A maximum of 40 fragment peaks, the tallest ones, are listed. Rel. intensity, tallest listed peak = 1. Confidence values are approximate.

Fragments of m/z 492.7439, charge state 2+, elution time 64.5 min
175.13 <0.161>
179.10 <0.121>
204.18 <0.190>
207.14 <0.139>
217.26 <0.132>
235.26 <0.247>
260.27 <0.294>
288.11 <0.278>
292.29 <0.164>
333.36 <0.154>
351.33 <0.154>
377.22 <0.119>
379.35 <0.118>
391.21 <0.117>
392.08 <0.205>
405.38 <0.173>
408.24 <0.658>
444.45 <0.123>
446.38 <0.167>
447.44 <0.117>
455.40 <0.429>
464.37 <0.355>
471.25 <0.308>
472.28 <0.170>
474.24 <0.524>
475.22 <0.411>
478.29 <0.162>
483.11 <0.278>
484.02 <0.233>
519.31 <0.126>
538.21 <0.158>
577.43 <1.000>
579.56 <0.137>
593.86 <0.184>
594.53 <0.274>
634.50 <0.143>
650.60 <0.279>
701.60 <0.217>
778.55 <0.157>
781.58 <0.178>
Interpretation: [Carbamyl]-YKELGFQG (0.85)
Modifications: carbamylation on the N-terminus
Calculated mass: 983.4712 Da
Intensity explained: 43%
Assignments: 179.10 -> a1; 204.18 -> y2; 207.14 -> b1; 333.36 -> y3-18; 351.33 -> y3; 408.24 -> y4; 446.38 -> b3-18; 455.40 -> b7^2; 464.37 -> b3; 577.43 -> b4; 634.50 -> b5; 650.60 -> y6; 778.55 -> y7; 781.58 -> b6

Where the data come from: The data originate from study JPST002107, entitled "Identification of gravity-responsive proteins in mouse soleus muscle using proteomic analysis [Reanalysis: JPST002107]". Species: Mus musculus. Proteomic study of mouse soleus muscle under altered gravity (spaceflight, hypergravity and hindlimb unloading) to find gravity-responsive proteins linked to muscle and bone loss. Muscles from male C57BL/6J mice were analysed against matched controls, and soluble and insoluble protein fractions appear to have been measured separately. The protein sample was treated with trypsin for digestion. The fragmentation method was CID, and the measurements were made on LTQ Orbitrap Elite. Low-resolution MS/MS; allow 0.5 m/z on fragment masses.